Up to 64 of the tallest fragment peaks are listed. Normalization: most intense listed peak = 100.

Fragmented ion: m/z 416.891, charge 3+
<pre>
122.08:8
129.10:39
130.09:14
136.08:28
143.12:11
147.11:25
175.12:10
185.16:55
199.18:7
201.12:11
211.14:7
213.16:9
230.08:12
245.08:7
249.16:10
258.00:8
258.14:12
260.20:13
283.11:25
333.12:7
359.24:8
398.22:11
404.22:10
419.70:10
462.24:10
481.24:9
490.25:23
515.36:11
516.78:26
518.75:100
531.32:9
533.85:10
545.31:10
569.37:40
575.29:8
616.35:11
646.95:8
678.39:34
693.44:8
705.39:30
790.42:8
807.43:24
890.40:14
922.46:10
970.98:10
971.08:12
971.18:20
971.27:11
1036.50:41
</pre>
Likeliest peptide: VIGGDEFRVEK
Reliability: 99%
Modified residues: none
Order not fixed by the main ion series: R8-E10
Peaks accounted for:
- 518.75: y9++
- 185.16: a2+
- 1036.50: y9+
- 129.10: y1-H2O+
- 678.39: y5+
- 147.11: y1+
- 807.43: y6+
- 490.25: y8++
- 130.09: y1-NH3+
- 230.08: int GGD
- 258.14: y2-H2O+
- 404.22: y6++
- 922.46: y7+
- 481.24: y8-H2O++
- 531.32: y4+
- 213.16: b2+
- 575.29: y10++
- 245.08: int DE

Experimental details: The biological source of the sample is Spironucleus salmonicida. The study looks at the endocytic system of Giardia lamblia and related metamonads, including clathrin heavy chain (CHC) and light chain across lineages. For Spironucleus salmonicida, HA-tagged CHC interactors were identified by native (non-cross-linked) co-immunoprecipitation, with co-IPs from non-transgenic wild-type parasites as controls. The sample: extract: native anti-HA co-immunoprecipitation eluate. Digestion: trypsin. Data acquired on Orbitrap Fusion Lumos.